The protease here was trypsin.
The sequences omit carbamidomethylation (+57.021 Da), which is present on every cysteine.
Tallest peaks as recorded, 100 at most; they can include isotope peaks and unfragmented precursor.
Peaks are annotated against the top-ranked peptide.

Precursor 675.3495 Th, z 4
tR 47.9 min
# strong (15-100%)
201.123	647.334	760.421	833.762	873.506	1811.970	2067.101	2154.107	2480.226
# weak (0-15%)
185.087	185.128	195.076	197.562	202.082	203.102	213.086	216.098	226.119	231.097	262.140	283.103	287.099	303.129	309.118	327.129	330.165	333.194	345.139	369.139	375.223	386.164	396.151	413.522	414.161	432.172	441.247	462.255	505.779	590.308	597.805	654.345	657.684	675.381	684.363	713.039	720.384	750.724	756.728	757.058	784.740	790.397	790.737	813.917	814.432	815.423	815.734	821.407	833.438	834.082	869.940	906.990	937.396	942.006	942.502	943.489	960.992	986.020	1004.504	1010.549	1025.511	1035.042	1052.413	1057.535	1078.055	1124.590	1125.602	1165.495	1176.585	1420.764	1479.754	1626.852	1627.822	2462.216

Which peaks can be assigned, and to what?
262.14 is y2 +DK, 375.22 is y3 +I, 462.26 is y4 +S, 590.31 is y6 +GA, 647.33 is y7 +G, 760.42 is y8 +L, 873.51 is y9 +L, 1010.55 is y10 +H, 505.78 is y10(2+), 1124.59 is y11 +N, 1626.85 is y15, 813.92 is y15(2+), 1811.97 is y17 +GK, 942.01 is y18(2+) +A, 2067.10 is y20 +PS, 2154.11 is y21 +S, 756.73 is y22(3+) +N, 790.40 is y23(3+) +T, 833.44 is y24(3+) +E, 201.12 is b2 +SI, 330.17 is b3 +E, 1176.59 is y23-NH3(2+), 2480.23 is y24-H2O, 960.99 is b18-H2O(2+), 202.08 is NS internal, 203.10 is ET-CO internal, 213.09 is ET-H2O internal, 216.10 is TN internal, 231.10 is ET internal, 303.13 is TNS internal, 327.13 is ETN-H2O internal, 333.19 is GKF internal, 345.14 is ETN internal, 386.16 is NSPS internal, 432.17 is ETNS internal, 441.25 is PSAGK internal, 790.74 is y23(3+)+i, 1125.60 is y11+i

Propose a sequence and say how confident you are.
1) SIETNSPSAGKFNLQNHLLGGASIDK | confident, 99%

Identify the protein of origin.
3-isopropylmalate dehydrogenase (LEU1, Q6TWC4), residues 28 to 53.

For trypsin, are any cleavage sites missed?
Yes: after K11 (1 in all).